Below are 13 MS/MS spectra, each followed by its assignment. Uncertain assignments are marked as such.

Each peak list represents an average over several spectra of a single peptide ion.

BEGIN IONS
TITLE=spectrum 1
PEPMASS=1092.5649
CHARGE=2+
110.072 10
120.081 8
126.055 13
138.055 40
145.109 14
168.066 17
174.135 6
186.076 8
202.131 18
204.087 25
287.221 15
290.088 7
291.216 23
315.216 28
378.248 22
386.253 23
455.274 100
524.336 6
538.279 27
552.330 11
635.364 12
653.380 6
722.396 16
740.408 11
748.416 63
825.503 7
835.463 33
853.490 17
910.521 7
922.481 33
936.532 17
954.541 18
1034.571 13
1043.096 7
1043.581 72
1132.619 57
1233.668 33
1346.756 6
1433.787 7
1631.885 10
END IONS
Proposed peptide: [iTRAQ4plex]-GLAS[Phospho]PTSITPISSPLC[Carbamidomethyl]SK[iTRAQ4plex]
Posterior probability: 0.99
What each peak is: 455.274 -> b4-H3PO4+ | 1043.581 -> precursor-H3PO4++ | 748.416 -> y5+ | 1132.619 -> y9+ | 922.481 -> y7+ | 1233.668 -> y10+ | 315.216 -> b2+ | 538.279 -> y3+ | 386.253 -> b3+ | 291.216 -> y1+ | 378.248 -> y2+ | 202.131 -> b1+ | 954.541 -> b9-H3PO4+ | 853.490 -> b8-H3PO4+ | 287.221 -> a2+ | 145.109 -> cleaved tag | 740.408 -> b7-H3PO4+ | 552.330 -> b5-H3PO4+ | 1631.885 -> y14+ | 1433.787 -> y12+ | 653.380 -> b6-H3PO4+ | 174.135 -> a1+ | 1346.756 -> y11+

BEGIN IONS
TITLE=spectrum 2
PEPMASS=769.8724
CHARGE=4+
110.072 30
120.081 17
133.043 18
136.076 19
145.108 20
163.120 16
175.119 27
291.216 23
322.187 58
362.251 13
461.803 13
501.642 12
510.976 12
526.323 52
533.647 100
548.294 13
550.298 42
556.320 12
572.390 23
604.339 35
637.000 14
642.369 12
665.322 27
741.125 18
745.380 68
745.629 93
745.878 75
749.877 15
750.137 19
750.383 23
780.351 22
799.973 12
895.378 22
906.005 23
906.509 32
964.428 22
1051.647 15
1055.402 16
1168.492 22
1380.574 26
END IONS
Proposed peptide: [iTRAQ4plex]-VARPQILEPRPQS[Phospho]PDLC[Carbamidomethyl]DDDVEFR
Posterior probability: 0.90
What each peak is: 745.629 -> precursor-H3PO4++++ isotope | 745.878 -> precursor-H3PO4++++ 2nd isotope | 745.380 -> precursor-H3PO4++++ | 322.187 -> y2+ | 526.323 -> b8++ | 550.298 -> y4+ | 906.509 -> b15-H3PO4++ isotope | 175.119 -> y1+ | 665.322 -> y5+ | 1380.574 -> y11+ | 906.005 -> b15-H3PO4++ | 1168.492 -> y9+ | 780.351 -> y6+ | 895.378 -> y7+ | 964.428 -> y16-H3PO4++ | 145.108 -> cleaved tag | 133.043 -> imm C(cam) | 120.081 -> imm F | 1055.402 -> y8+ | 1051.647 -> b8+ | 637.000 -> b15+++ | 461.803 -> b7++ | 799.973 -> b13-H3PO4++

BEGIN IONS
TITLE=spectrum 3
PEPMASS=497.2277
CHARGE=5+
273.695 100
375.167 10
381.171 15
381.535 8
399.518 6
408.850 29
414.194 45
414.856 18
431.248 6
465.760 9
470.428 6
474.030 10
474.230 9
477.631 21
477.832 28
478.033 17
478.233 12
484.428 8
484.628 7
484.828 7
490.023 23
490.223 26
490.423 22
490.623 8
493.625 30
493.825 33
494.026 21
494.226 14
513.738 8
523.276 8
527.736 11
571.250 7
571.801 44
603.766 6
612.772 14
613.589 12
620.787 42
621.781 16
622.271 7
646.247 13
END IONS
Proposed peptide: [iTRAQ4plex]-VM[Oxidation]HTQC[Carbamidomethyl]HSTPDS[Phospho]AEDVRK[iTRAQ4plex]
Posterior probability: 0.85
What each peak is: 273.695 -> y3++ | 414.194 -> y9+++ | 571.801 -> y9-H3PO4++ | 620.787 -> y9++ | 493.825 -> precursor-NH3^5 | 493.625 -> precursor-H2O^5 | 477.832 -> precursor-H3PO4^5 isotope | 477.631 -> precursor-H3PO4^5 | 494.026 -> precursor-NH3^5 isotope | 414.856 -> b9+++ | 478.033 -> precursor-H3PO4^5 2nd isotope | 621.781 -> b9++ | 381.171 -> b8+++ | 494.226 -> precursor-NH3^5 2nd isotope | 612.772 -> b9-H2O++ | 646.247 -> b15+++ | 478.233 -> precursor-H3PO4^5 3rd isotope | 527.736 -> b7++ | 465.760 -> y7-H3PO4++ | 484.428 -> precursor-CH4SO^5 | 523.276 -> y8-H3PO4++ | 484.628 -> precursor-CH4SO^5 isotope | 484.828 -> precursor-CH4SO^5 2nd isotope | 571.250 -> b8++ | 431.248 -> y6++

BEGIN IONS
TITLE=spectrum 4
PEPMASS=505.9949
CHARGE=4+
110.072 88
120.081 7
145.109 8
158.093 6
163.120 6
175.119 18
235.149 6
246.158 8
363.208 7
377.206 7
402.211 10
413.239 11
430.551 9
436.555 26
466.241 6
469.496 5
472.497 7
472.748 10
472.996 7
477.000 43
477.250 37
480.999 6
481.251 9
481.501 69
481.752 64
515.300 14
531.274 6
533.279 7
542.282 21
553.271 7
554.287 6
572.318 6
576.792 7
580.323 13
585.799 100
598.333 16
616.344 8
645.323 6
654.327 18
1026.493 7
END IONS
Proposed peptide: [iTRAQ4plex]-TSS[Phospho]LTHSEEK[iTRAQ4plex]SSGFR
Posterior probability: 0.70
Next best: [iTRAQ4plex]-TS[Phospho]SLTHSEEK[iTRAQ4plex]SSGFR (prob. 0.25)
Positional isomers that this scan does not fully resolve.
What each peak is, assuming the first: 585.799 -> y9++ | 110.072 -> imm H | 481.501 -> precursor-H3PO4++++ | 481.752 -> precursor-H3PO4++++ isotope | 436.555 -> y10+++ | 542.282 -> y8++ | 654.327 -> y10++ | 175.119 -> y1+ | 515.300 -> b4-H3PO4+ | 413.239 -> y6++ | 402.211 -> b3-H3PO4+ | 616.344 -> b5-H3PO4+ | 145.109 -> cleaved tag | 246.158 -> b1+ | 553.271 -> y5+ | 120.081 -> imm F | 377.206 -> b6-H3PO4++ | 576.792 -> y9-H2O++ | 533.279 -> y8-H2O++ | 466.241 -> y4+ | 158.093 -> y1-NH3+ | 645.323 -> y10-H2O++

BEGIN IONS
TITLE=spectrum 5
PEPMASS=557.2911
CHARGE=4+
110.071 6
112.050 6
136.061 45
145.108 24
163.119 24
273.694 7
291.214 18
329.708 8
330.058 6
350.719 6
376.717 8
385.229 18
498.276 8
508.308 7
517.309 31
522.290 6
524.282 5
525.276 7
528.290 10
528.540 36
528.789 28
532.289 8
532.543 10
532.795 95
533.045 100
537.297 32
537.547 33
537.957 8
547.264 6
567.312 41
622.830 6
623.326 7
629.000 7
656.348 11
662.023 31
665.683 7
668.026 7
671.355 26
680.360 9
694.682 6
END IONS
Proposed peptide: [iTRAQ4plex]-VSGRRS[Phospho]PEPC[Carbamidomethyl]SK[iTRAQ4plex]PEK[iTRAQ4plex]
Posterior probability: 0.85
What each peak is: 533.045 -> precursor-H3PO4++++ isotope | 532.795 -> precursor-H3PO4++++ | 567.312 -> y7++ | 517.309 -> y3+ | 671.355 -> y9-H2O++ | 145.108 -> cleaved tag | 385.229 -> b6-H3PO4++ | 291.214 -> y1+ | 680.360 -> y9++ | 498.276 -> b8-H3PO4++ | 623.326 -> y8-NH3++ | 547.264 -> b8++ | 350.719 -> b5++ | 622.830 -> y8-H2O++

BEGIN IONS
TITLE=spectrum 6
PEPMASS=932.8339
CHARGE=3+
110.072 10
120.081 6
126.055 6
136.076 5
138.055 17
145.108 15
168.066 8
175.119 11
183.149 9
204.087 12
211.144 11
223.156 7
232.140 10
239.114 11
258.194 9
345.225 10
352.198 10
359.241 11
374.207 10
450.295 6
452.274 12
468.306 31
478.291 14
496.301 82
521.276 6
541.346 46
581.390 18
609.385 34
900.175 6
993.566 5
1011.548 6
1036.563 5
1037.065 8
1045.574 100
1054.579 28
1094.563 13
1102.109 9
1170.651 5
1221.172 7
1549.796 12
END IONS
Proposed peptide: [iTRAQ4plex]-ITHIPLYFVNAQFPRFS[Phospho]PVLGR
Posterior probability: 0.90
What each peak is: 1045.574 -> y18-H3PO4++ | 496.301 -> b3+ | 541.346 -> y5+ | 609.385 -> b4+ | 468.306 -> a3+ | 581.390 -> a4+ | 145.108 -> cleaved tag | 478.291 -> b3-H2O+ | 1094.563 -> y18++ | 239.114 -> internal TH | 211.144 -> internal IP | 359.241 -> b2+ | 175.119 -> y1+ | 232.140 -> y2+ | 352.198 -> internal THI | 345.225 -> y3+ | 110.072 -> imm H | 374.207 -> internal PLY | 258.194 -> b1+ | 183.149 -> internal IP-CO | 1102.109 -> y19-H3PO4++ | 1037.065 -> b16-NH3++ isotope | 1221.172 -> y21-H3PO4++ | 900.175 -> precursor-H3PO4+++ | 120.081 -> imm F | 521.276 -> internal PLYF | 1170.651 -> y20-H3PO4++ | 136.076 -> imm Y | 1036.563 -> b16-NH3++

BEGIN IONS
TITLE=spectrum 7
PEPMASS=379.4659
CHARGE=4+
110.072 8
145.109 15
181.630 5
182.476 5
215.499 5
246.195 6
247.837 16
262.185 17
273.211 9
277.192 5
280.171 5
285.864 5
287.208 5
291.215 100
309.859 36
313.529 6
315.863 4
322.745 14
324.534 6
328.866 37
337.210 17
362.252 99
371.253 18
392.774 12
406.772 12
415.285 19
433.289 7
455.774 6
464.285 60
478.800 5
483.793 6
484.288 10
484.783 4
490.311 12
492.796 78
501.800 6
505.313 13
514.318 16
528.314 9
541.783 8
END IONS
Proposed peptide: [iTRAQ4plex]-RK[iTRAQ4plex]VS[Phospho]ADGAAK[iTRAQ4plex]
Posterior probability: 0.99
What each peak is: 291.215 -> y1+ | 362.252 -> y2+ | 492.796 -> b7-H3PO4++ | 464.285 -> b6-H3PO4++ | 415.285 -> y3-H2O+ | 371.253 -> b4-H3PO4++ | 145.109 -> cleaved tag | 490.311 -> y4+ | 406.772 -> b5-H3PO4++ | 528.314 -> b8-H3PO4++ | 541.783 -> b7++ | 433.289 -> y3+ | 181.630 -> y2++ | 287.208 -> b2++

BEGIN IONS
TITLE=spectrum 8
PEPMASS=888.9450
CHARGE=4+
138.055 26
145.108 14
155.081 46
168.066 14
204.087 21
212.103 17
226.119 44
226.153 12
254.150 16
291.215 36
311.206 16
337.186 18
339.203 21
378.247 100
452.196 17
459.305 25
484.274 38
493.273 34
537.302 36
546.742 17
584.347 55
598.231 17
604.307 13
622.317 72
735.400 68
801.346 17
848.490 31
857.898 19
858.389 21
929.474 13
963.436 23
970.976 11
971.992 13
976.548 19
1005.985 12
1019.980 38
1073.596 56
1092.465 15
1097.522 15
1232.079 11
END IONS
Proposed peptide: [iTRAQ4plex]-RNSPMAQT[Phospho]PPC[Carbamidomethyl]HLPNIPGVTSPGALIEDSK[iTRAQ4plex]
Posterior probability: 0.75
Next best: [iTRAQ4plex]-RNS[Phospho]PMAQTPPC[Carbamidomethyl]HLPNIPGVTSPGALIEDSK[iTRAQ4plex] (prob. 0.15)
Positional isomers that this scan does not fully resolve.
What each peak is, assuming the first: 378.247 -> y2+ | 622.317 -> y4+ | 735.400 -> y5+ | 1073.596 -> y9+ | 155.081 -> internal PG | 226.119 -> internal PGA | 484.274 -> b3-H2O+ | 1019.980 -> b16++ | 291.215 -> y1+ | 537.302 -> y9++ | 493.273 -> y3+ | 848.490 -> y6+ | 963.436 -> b15++ | 339.203 -> internal PGAL | 976.548 -> y8+ | 212.103 -> internal PN | 801.346 -> b12++ | 546.742 -> b8-H2O++ | 254.150 -> internal PGV | 145.108 -> cleaved tag | 604.307 -> y4-H2O+ | 929.474 -> b7+ | 1232.079 -> b21-NH3++

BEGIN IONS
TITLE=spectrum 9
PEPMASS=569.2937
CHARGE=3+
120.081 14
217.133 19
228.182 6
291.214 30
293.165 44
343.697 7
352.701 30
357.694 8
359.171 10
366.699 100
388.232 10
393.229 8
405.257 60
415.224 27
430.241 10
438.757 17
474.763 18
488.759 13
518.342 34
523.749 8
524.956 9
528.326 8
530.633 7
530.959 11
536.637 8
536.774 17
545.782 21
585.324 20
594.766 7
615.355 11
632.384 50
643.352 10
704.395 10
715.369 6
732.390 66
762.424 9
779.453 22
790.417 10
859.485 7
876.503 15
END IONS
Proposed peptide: [iTRAQ4plex]-RQSS[Phospho]FPFNLNK[iTRAQ4plex]
Posterior probability: 0.80
Next best: [iTRAQ4plex]-RQS[Phospho]SFPFNLNK[iTRAQ4plex] (prob. 0.15)
Positional isomers that this scan does not fully resolve.
What each peak is, assuming the first: 366.699 -> b5-H3PO4++ | 732.390 -> b5-H3PO4+ | 405.257 -> y2+ | 632.384 -> y4+ | 293.165 -> b4-H3PO4++ | 518.342 -> y3+ | 291.214 -> y1+ | 415.224 -> b6-H3PO4++ | 779.453 -> y5+ | 545.782 -> b8-H3PO4++ | 585.324 -> b4-H3PO4+ | 438.757 -> y6++ | 876.503 -> y6+ | 120.081 -> imm F | 488.759 -> b7-H3PO4++ | 615.355 -> y4-NH3+ | 430.241 -> y6-NH3++ | 359.171 -> internal PFN | 388.232 -> y2-NH3+ | 762.424 -> y5-NH3+ | 536.637 -> precursor-H3PO4+++ | 594.766 -> b8++ | 859.485 -> y6-NH3+

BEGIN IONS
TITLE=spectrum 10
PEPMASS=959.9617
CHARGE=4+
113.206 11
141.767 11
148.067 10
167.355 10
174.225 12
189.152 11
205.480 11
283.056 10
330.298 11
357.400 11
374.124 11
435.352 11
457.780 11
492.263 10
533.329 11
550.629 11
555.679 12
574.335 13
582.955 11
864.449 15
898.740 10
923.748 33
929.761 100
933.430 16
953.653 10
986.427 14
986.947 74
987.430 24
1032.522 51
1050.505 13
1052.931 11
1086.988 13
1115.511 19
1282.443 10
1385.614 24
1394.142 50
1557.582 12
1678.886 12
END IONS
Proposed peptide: [iTRAQ4plex]-GLT[Phospho]VM[Oxidation]FEIMK[iTRAQ4plex]S[Phospho]YGHTFAK[iTRAQ4plex]HWWQDLFR
Posterior probability: 0.30
Next best: [iTRAQ4plex]-GLT[Phospho]VM[Oxidation]FEIMK[iTRAQ4plex]SYGHT[Phospho]FAK[iTRAQ4plex]HWWQDLFR (prob. 0.15); [iTRAQ4plex]-GLT[Phospho]VM[Oxidation]FEIMK[iTRAQ4plex]SY[Phospho]GHTFAK[iTRAQ4plex]HWWQDLFR (prob. 0.05)
Positional isomers that this scan does not fully resolve.
What each peak is, assuming the first: 929.761 -> b19+++ | 1032.522 -> y21+++ | 1394.142 -> b19++ | 1385.614 -> b19-NH3++ | 864.449 -> y6+ | 1050.505 -> y7+

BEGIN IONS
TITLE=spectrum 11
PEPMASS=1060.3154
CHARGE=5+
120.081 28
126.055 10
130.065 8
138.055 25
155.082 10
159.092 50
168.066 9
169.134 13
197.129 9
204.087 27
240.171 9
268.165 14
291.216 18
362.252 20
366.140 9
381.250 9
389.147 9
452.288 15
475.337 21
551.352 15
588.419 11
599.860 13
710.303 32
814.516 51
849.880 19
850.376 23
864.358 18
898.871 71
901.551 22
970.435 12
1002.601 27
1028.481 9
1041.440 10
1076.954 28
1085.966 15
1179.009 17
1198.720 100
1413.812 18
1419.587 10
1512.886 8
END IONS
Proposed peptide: [iTRAQ4plex]-TM[Oxidation]TPTYDAHDGS[Phospho]PLSPTSAWFGDSALSEGNPGILAVSQPVTSPEILAK[iTRAQ4plex]
Posterior probability: 0.85
What each peak is: 1198.720 -> y10+ | 898.871 -> b15-H2O++ | 814.516 -> y6+ | 159.092 -> imm W | 710.303 -> b12-H3PO4++ | 120.081 -> imm F | 1076.954 -> b19-H2O++ | 1002.601 -> y8+ | 901.551 -> y7+ | 475.337 -> y3+ | 362.252 -> y2+ | 1413.812 -> y12+ | 291.216 -> y1+ | 864.358 -> b14++ | 1179.009 -> b20++ | 1085.966 -> b19++ | 551.352 -> internal PGILAV | 452.288 -> internal PGILA | 268.165 -> internal PGI | 599.860 -> y10++ | 169.134 -> internal PV-CO | 970.435 -> b7+ | 588.419 -> y4+ | 155.082 -> internal PG | 1419.587 -> b12-H3PO4+ | 381.250 -> internal PGIL | 197.129 -> internal PV | 1512.886 -> y13+

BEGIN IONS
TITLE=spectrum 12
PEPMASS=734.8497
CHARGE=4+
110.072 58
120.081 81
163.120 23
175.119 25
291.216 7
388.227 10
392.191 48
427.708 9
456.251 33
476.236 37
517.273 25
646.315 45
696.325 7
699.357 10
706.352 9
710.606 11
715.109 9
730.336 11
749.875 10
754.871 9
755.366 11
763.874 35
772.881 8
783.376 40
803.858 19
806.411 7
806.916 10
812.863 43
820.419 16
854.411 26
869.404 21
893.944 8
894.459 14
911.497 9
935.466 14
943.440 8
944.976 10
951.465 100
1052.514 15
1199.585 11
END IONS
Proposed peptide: [iTRAQ4plex]-RNSSPRS[Phospho]PTNSSEIFTPAHEENVR
Posterior probability: 0.60
Next best: [iTRAQ4plex]-RNSS[Phospho]PRSPTNSSEIFTPAHEENVR (prob. 0.30); [iTRAQ4plex]-RNS[Phospho]SPRSPTNSSEIFTPAHEENVR (prob. 0.10)
Positional isomers that this scan does not fully resolve.
What each peak is, assuming the first: 951.465 -> y8+ | 120.081 -> imm F | 110.072 -> imm H | 392.191 -> y6++ | 646.315 -> y5+ | 812.863 -> b13++ | 783.376 -> y6+ | 476.236 -> y8++ | 763.874 -> b13-H3PO4++ | 456.251 -> b7-H3PO4++ | 854.411 -> y7+ | 517.273 -> y4+ | 175.119 -> y1+ | 869.404 -> b14++ | 803.858 -> b13-H2O++ | 820.419 -> b14-H3PO4++ | 1052.514 -> y9+ | 894.459 -> b15-H3PO4++ isotope | 1199.585 -> y10+ | 699.357 -> b12-H3PO4++ | 388.227 -> y3+ | 427.708 -> y7++ | 911.497 -> b7-H3PO4+ | 893.944 -> b15-H3PO4++

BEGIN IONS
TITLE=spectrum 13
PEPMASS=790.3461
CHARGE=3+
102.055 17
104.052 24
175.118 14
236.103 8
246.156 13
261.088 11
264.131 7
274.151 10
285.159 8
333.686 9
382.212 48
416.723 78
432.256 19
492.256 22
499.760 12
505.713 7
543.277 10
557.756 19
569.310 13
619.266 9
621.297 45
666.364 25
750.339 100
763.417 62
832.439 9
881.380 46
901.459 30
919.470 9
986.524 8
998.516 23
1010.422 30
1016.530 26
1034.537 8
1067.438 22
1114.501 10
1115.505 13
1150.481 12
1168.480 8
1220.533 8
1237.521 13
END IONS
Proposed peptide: [iTRAQ4plex]-EAFEEMEGTSPSS[Phospho]PPHSVAR
Posterior probability: 0.98
What each peak is: 750.339 -> b5+ | 416.723 -> y8-H3PO4++ | 763.417 -> y7+ | 382.212 -> y7++ | 881.380 -> b6+ | 621.297 -> b4+ | 1010.422 -> b7+ | 1016.530 -> y10-H3PO4+ | 666.364 -> y6+ | 104.052 -> imm M | 1067.438 -> b8+ | 492.256 -> b3+ | 557.756 -> y10++ | 432.256 -> y4+ | 102.055 -> imm E | 175.118 -> y1+ | 569.310 -> y5+ | 246.156 -> y2+ | 1237.521 -> b10-H2O+ | 1115.505 -> y10+ isotope | 1150.481 -> b9-H2O+ | 261.088 -> internal EM | 1114.501 -> y10+ | 274.151 -> b1+ | 832.439 -> y8-H3PO4+ | 919.470 -> y9-H3PO4+ | 333.686 -> y6++ | 285.159 -> y5++ | 1168.480 -> b9+

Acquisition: The sample material stems from Mus musculus. Frag. method: HCD.